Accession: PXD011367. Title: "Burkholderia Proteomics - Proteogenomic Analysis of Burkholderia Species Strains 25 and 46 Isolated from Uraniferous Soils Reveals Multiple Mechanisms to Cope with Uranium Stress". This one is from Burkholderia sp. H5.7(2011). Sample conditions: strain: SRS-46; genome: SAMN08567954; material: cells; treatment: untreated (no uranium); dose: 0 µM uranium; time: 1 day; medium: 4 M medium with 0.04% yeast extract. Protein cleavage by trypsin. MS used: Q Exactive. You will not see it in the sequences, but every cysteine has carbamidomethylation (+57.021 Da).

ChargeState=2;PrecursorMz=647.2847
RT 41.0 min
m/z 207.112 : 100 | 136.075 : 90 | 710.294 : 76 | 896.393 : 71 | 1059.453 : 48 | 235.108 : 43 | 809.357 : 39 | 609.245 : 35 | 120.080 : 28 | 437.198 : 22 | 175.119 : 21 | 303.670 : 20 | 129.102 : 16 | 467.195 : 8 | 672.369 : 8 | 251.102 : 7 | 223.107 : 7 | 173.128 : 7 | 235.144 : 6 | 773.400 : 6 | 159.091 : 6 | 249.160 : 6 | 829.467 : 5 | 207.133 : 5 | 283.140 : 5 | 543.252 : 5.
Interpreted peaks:
175.119 y1 +R
437.198 y3 +MM
609.245 y5 +GD
710.294 y6 +T
809.357 y7 +V
896.393 y8 +S
1059.453 y9 +Y
235.108 b2 +SF
467.195 b4-H2O
207.112 a2
223.107 int. YS-CO
251.102 int. YS
120.080 F immonium
136.075 Y immonium
Putative peptide: SFYSVTGDMMR (secure)
PTMs: none
Chemical formula: C55H84N14O18S2
Theoretical neutral mass: 1292.5529 Da
Mass error: +1.5 ppm
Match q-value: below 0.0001
Protein match: Choline dehydrogenase (WJ35_21685, A0A1B4LKN5)
Location: 343-353